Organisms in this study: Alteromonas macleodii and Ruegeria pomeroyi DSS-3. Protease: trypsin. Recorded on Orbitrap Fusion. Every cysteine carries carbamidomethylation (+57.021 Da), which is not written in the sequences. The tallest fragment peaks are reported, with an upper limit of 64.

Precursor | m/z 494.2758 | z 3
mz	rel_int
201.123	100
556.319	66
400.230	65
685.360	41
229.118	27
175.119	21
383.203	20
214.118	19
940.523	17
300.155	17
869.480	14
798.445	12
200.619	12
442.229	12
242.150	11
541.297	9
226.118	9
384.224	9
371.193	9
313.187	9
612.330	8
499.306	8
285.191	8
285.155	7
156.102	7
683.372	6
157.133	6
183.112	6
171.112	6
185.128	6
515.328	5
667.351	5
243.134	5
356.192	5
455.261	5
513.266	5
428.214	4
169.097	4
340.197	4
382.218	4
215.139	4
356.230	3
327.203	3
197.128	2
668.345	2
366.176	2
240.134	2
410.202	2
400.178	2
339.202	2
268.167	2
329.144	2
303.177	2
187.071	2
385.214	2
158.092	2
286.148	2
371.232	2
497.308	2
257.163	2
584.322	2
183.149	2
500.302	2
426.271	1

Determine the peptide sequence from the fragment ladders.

Converting the precursor at m/z 494.2758 (3+) to neutral mass gives 1479.806 Da.

In the y series, reading runs from the C-terminus and begins at water plus a proton (19.018):
y1 175.119: +156.101 = R
y2 303.177: +128.058 = Q
y3 400.230: +97.053 = P
y? 556.319: +156.089 = a gap consistent with R, or G + V
y? 685.360: +129.041 = E
y? 798.445: +113.085 = L/I
y? 869.480: +71.035 = A
y? 940.523: +71.043 = A
Final y -> MH+: 540.29 = a gap (residues unknown)

b ions, from the N-terminus, starting at a proton (1.007):
b2 229.118: +228.111 = a gap consistent with D + L/I, or E + V, or M + P
b3 300.155: +71.037 = A
b4 371.193: +71.038 = A
b5 442.229: +71.036 = A
b6 541.297: +99.068 = V
b7 612.330: +71.033 = A
b8 683.372: +71.042 = A

These steps get as far as <gap 228.111>AAAVAALE<gap 156.089>PQR, leaving the gaps open. L stands for leucine or isoleucine, which have the same mass.

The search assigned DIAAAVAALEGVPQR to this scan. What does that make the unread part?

228.111: DI, 228.111 by calculation
156.089: GV, 156.090 by calculation
Total: 1479.805 Da calculated, 1479.806 Da from the precursor.

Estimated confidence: 0.99
Annotation: int IA-CO 157.133 | y1-NH3 158.092 | int AV 171.112 | y1 175.119 | int IA 185.128 | int EG 187.071 | int VP 197.128 | y3^2 200.619 | a2 201.123 | int AAA 214.118 | int LE-CO 215.139 | int PQ 226.118 | b2 229.118 | int AAV 242.150 | int LE 243.134 | y2-NH3 286.148 | b3 300.155 | y2 303.177 | int AAAV 313.187 | int IAAA 327.203 | b4 371.193 | y3-H2O 382.218 | y3-NH3 383.203 | y3 400.230 | b5 442.229 | b6 541.297 | y5 556.319 | b7 612.330 | y6-H2O 667.351 | b8 683.372 | y6 685.360 | y7 798.445 | y8 869.480 | y9 940.523